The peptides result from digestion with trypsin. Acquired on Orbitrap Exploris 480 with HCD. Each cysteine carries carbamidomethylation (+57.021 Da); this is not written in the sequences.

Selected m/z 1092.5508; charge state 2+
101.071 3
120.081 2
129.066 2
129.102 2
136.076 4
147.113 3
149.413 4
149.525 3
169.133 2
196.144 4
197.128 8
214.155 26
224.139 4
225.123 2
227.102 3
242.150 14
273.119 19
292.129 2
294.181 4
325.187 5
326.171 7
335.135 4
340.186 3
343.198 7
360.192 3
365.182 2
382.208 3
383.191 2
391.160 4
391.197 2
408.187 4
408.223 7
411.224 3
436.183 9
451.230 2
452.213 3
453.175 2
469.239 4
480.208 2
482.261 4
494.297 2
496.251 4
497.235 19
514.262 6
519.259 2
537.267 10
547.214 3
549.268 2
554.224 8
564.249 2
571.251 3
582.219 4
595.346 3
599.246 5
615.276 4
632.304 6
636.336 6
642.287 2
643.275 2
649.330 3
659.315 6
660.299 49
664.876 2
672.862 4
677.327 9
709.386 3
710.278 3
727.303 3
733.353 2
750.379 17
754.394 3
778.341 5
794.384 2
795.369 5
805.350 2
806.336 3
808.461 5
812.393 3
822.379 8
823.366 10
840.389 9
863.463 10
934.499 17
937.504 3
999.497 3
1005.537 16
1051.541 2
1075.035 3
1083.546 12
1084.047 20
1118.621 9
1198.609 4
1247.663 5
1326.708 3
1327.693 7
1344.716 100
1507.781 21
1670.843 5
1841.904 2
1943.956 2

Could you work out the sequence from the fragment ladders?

The precursor sits at m/z 1092.5508 with charge 2+, so the neutral mass is 2183.087 Da.

With water plus a proton (19.018) as the starting point, the y ladder from the C-terminus reads:
y1 147.113: +128.095 = K
y2 294.181: +147.068 = F
y3 408.223: +114.042 = N
y4 537.267: +129.044 = E
y5 636.336: +99.069 = V
y6 750.379: +114.043 = N
y7 863.463: +113.084 = L/I
y8 934.499: +71.036 = A
y9 1005.537: +71.038 = A
y10 1118.621: +113.084 = L/I
y11 1247.663: +129.042 = E
y12 1344.716: +97.053 = P
y13 1507.781: +163.065 = Y
y14 1670.843: +163.062 = Y
y16 1841.904: +171.061 = tentatively G + N, order unknown
Step from the last y ion to MH+: 342.19 = tentatively R + W, order unknown

Starting from a proton (1.007), the b series reads from the N-terminus:
b2 242.150: +241.143 = tentatively L/I + Q, order unknown
b3 343.198: +101.048 = T
b5 514.262: +171.064 = tentatively G + N, order unknown
b6 677.327: +163.065 = Y
b7 840.389: +163.062 = Y

So far the sequence reads {241.143}T{171.064}YYPELAALNVENFK, with masses in place of the unread parts. I and L are not distinguished.

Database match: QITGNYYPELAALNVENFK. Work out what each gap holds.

Gap 241.143 -> QI (241.143)
Gap 171.064 -> GN (171.064)
The whole peptide comes to 2183.090 Da, against 2183.087 measured.

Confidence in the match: 0.99
Ions assigned:
a1	101.071
immonium F	120.081
y1-H2O	129.102
immonium Y	136.076
y1	147.113
a2	214.155
b2-H2O	224.139
b2-NH3	225.123
int PE	227.102
b2	242.150
int TGN	273.119
y2	294.181
b3-H2O	325.187
b3-NH3	326.171
int GNY	335.135
int PEL	340.186
b3	343.198
b4-H2O	382.208
b4-NH3	383.191
int ENF	391.160
y3-NH3	391.197
y3	408.223
int PELA	411.224
int TGNY	436.183
int PELAA	482.261
b5-H2O	496.251
b5-NH3	497.235
b5	514.262
y4-H2O	519.259
y4	537.267
int PELAAL	595.346
y5	636.336
a6	649.330
b6-H2O	659.315
b6-NH3	660.299
y12(2+)	672.862
b6	677.327
y6-NH3	733.353
y6	750.379
y13(2+)	754.394
a7	812.393
b7-H2O	822.379
b7-NH3	823.366
b7	840.389
y7	863.463
y8	934.499
y9	1005.537
precursor-H2O(2+)	1083.546
precursor-NH3(2+)	1084.047
y10	1118.621
y11	1247.663
y12-H2O	1326.708
y12-NH3	1327.693
y12	1344.716
y13	1507.781
y14	1670.843
y16	1841.904